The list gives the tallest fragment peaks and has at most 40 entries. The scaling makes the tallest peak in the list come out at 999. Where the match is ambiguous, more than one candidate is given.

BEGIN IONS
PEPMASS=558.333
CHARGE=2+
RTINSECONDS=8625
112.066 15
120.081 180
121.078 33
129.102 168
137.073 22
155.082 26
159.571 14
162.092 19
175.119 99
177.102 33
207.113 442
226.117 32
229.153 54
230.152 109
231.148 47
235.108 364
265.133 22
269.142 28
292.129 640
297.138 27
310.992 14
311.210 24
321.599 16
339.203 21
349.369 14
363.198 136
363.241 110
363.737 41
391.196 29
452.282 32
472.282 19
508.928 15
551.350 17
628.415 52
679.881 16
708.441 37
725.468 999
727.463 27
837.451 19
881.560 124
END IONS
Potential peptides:
  SFGVPGAILVR [0.99]
Theoretical neutral mass: 1114.6499 Da; Cleavages seen: 5 of 10; Source protein: Lipoxygenase (LOC112292633, A9U1H4); Location: 162-172; Species: Physcomitrium patens; Measured neutral mass: 1114.651 Da
Peaks accounted for: y1+ 175.119 | y6+ 628.415 | y7+ 725.468 | y7++ 363.241 | y9+ 881.560 | b2+ 235.108 | b3+ 292.129 | b4+ 391.196 | y7-NH3+ 708.441 | a2+ 207.113 | int PG 155.082 | int PGA 226.117 | int PGAI 339.203 | imm F 120.081

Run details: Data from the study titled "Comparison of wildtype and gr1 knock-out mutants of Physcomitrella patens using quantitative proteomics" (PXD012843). The material is from Physcomitrium patens. The sample: material: protonema; treatment: low light; mixed genotypes: wild type background (plastid roGFP2 sensor line) and gr1 knockout. Protease for the digest: trypsin. Mass spectrometer: Q Exactive. Fragmentation method: HCD.